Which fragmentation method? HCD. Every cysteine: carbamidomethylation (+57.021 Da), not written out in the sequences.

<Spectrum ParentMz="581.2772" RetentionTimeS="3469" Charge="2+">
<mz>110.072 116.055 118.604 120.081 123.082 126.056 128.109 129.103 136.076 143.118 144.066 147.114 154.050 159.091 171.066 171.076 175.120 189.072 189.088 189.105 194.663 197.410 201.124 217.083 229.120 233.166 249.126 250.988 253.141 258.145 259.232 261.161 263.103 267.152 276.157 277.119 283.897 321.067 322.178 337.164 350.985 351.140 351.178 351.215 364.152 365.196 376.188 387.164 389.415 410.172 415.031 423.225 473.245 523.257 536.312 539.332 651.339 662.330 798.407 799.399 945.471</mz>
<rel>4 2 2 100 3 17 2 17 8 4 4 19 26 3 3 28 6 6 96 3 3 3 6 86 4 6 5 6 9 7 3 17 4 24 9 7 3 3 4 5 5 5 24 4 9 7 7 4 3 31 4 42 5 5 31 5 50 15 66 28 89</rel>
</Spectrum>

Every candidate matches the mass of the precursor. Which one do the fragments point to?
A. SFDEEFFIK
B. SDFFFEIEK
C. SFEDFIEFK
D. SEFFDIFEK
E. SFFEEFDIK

D
Totals of matched b and y ions: 1 for A, 2 for B, 5 for C, 10 for D and 2 for E.

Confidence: almost certain, 99%
Labelled peaks:
120.08: Imm-F
129.10: y1-H2O
147.11: y1
189.09: a2
201.12: DI-CO internal
217.08: b2
229.12: DI internal
233.17: IF-CO internal
249.13: EF-CO internal
258.15: y2-H2O
261.16: IF internal
263.10: FD internal
276.16: y2
277.12: EF internal
364.15: b3
376.19: FDI internal
410.17: FFD internal
423.23: y3
473.25: y7++
523.26: FFDI internal
536.31: y4
651.34: y5
798.41: y6
945.47: y7